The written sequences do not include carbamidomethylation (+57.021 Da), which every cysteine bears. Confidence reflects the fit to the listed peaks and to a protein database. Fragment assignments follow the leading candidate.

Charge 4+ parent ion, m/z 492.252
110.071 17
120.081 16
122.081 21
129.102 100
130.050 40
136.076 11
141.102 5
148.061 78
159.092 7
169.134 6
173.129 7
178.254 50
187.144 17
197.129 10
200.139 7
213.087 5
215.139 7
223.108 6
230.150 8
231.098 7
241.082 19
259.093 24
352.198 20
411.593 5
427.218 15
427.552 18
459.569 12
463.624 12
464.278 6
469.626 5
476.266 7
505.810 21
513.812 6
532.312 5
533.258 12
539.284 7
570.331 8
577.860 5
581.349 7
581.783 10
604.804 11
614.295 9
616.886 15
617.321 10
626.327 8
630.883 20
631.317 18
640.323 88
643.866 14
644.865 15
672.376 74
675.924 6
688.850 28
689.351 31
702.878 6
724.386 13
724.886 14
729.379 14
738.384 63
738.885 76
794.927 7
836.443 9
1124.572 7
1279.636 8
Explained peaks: 148.061 y1 +E | 215.139 b2 +TL | 352.198 b3 +H | 614.295 b5 +FD | 539.284 b9++ | 604.804 b10++ +M | 1279.636 b11 +A | 640.323 b11++ | 427.218 b11+++ | 688.850 b12++ +P | 459.569 b12+++ | 738.384 b13++ +V | 794.927 b14++ +I | 130.050 y1-H2O | 259.093 y2-H2O | 197.129 b2-H2O | 631.317 b11-H2O++ | 729.379 b13-H2O++ | 836.443 b15-H2O++ | 187.144 a2 | 213.087 TE-H2O internal | 231.098 TE internal | 110.071 Imm-H | 120.081 Imm-F | 427.552 b11+++ M+1 | 689.351 b12++ M+1 | 738.885 b13++ M+1
Ranking:
- TLHFDHAVRMAPVITEE | 99%
Monoisotopic mass: 1964.9778 Da
Bond coverage: 10 of 16
Organism: Homo sapiens
Stretches of unproven order: T1-L2, F4-D5, H6-R9, T15-E16

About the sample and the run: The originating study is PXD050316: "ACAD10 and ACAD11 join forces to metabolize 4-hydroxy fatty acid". The sample material stems from Homo sapiens. Sample conditions: material: cell lysate affinity pull-down; extract: anti-HA pull-down. Protease used: Glu-C. Acquisition details: instrument Orbitrap Fusion Lumos, fragmentation HCD.